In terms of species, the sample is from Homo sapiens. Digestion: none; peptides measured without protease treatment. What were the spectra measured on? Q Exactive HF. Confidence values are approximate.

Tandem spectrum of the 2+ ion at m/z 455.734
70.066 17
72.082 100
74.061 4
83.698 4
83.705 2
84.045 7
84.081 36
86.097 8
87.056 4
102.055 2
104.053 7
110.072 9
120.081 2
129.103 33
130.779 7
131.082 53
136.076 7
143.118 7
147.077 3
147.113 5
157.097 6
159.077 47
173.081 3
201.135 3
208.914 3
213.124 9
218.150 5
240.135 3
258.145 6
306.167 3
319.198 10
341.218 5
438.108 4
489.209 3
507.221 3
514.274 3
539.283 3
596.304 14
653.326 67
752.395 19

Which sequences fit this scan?
SAVGGGYTAK
Posterior probability: 99%
Lower-ranked matches: none in contention

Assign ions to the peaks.
72.082  immonium V
74.061  immonium T
84.081  immonium K-17
129.103  y1-18
131.082  a2
136.076  immonium Y
147.113  y1
157.097  internal VG
159.077  b2
218.150  y2
240.135  b3-18
258.145  b3
319.198  y3
539.283  y5
596.304  y6
653.326  y7
752.395  y8

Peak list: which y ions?
y1, y2, y3, y5, y6, y7 and y8.

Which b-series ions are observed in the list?
b2 and b3.

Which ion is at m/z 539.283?
m/z 539.283 is identified as y5, representing the last 5 residues (GYTAK), charge 1+.

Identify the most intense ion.
The m/z 72.082 peak is immonium V, meaning the immonium ion of valine.